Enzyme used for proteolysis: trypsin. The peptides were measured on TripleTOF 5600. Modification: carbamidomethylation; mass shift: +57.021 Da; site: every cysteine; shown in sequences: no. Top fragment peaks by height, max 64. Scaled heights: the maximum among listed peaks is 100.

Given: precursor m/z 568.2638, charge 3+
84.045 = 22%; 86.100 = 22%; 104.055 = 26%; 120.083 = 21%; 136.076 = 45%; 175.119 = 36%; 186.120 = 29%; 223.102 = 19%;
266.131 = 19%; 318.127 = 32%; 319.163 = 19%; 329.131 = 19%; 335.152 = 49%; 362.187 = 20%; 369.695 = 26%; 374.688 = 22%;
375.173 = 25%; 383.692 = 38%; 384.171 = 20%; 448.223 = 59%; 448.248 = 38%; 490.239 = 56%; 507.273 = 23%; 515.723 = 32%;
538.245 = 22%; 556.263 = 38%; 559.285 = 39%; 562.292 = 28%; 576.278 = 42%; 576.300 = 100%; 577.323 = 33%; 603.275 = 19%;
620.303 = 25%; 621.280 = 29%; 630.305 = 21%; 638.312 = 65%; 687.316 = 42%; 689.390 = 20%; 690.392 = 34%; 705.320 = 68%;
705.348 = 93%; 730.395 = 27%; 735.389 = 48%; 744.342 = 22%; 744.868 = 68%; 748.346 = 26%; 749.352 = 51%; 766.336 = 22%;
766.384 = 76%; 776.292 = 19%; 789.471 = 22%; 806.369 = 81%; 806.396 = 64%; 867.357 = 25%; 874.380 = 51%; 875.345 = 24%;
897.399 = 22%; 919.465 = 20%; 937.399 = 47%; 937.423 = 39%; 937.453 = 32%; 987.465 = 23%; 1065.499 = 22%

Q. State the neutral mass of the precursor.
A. By the relation M = (m/z − 1.00728) × 3, M is 1701.770 Da.

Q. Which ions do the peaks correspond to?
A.
- y4, 576.30
- y5, 705.35
- b6, 766.38
- b5, 638.31
- y6, 806.40
- b4-NH3, 490.24
- b6-NH3, 749.35
- y2, 335.15
- y5-H2O, 687.32
- y7, 937.42
- b6^2+, 383.69
- y1, 175.12
- y2-NH3, 318.13
- b5-NH3, 621.28
- imm. M, 104.06
- b6-H2O, 748.35
- b5-H2O, 620.30
- b6-NH3^2+, 375.17
- b4, 507.27
- y8, 1065.50
- imm. E-H2O, 84.05
- imm. L/I, 86.10
- b6-H2O^2+, 374.69
- b7, 897.40
- b3-NH3, 362.19

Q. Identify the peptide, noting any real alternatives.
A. QIHQMQMTEQICR (99%)

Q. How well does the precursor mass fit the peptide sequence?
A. Calculated m/z 568.2656 implies an error of -3.1 ppm.

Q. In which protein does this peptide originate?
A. Sal-like protein 2 (SALL2, Q9Y467), residues 193 to 205.

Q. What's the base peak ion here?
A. For m/z 576.300, the assignment is y4: the last 4 residues (QICR), charge 1+.